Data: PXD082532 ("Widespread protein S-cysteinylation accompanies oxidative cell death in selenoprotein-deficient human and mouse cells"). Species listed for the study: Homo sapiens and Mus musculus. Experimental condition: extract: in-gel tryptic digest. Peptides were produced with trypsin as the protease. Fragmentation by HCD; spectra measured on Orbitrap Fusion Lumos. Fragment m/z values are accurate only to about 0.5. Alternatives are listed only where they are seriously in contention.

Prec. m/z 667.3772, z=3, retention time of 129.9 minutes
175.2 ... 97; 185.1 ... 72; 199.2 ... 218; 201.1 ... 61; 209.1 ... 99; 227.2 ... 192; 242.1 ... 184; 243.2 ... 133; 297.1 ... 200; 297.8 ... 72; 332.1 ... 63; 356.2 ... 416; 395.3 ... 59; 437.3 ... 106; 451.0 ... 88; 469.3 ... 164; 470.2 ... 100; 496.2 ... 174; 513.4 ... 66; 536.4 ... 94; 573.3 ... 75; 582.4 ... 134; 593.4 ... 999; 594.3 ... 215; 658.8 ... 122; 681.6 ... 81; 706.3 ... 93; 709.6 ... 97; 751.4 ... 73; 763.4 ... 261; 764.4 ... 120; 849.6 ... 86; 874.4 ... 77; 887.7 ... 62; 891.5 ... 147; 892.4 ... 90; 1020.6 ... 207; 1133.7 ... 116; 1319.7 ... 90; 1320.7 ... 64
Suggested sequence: (+42.01)-LAELLVSVLEQGLPPSHR
Estimated confidence: strong, 85%
Molecular formula: C90H150N24O27
Share of listed intensity explained: 75%
Bond coverage: 13 of 17
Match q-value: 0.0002
Measured neutral mass: 1999.110 Da
Order not fixed by the main ion series: L1-A2, S7-V8, P15-H17
Assignments: {"175.2": "y1", "496.2": "y4", "593.4": "y5", "297.1": "y5^2", "706.3": "y6", "763.4": "y7", "891.5": "y8", "1020.6": "y9", "1133.7": "y10", "1319.7": "y12", "887.7": "y16^2", "227.2": "b2", "356.2": "b3", "469.3": "b4", "582.4": "b5", "681.6": "b6", "874.4": "y8-NH3", "209.1": "b2-H2O", "849.6": "b8-H2O", "199.2": "a2", "594.3": "y5 iso1", "764.4": "y7 iso1", "892.4": "y8 iso1", "1320.7": "y12 iso1"}